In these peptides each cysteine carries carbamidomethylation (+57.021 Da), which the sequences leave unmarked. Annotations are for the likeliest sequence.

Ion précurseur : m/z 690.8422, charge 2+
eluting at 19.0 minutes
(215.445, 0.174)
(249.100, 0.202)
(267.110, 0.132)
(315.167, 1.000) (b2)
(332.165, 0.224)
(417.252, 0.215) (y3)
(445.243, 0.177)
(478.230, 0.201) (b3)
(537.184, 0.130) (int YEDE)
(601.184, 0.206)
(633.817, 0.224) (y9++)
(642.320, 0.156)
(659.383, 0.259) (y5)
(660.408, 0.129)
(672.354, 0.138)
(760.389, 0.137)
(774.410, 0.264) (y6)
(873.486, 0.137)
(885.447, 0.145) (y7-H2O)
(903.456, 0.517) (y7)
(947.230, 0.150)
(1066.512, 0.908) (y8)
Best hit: NK(+72.02)YEDEINKR (likely)
Neutral mass: 1379.670 Da

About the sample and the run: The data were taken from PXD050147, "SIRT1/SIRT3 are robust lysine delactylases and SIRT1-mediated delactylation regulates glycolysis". Organism(s): Homo sapiens. Conditions of this sample: strain: HepG2; material: cells; health: hepatoblastoma; genotype: SIRT1 knockout; extract: lysine lactylation peptide enrichment (pan anti-Kla). The protein sample was treated with trypsin for digestion. The measurements used Q Exactive HF as the mass spectrometer and HCD for fragmentation.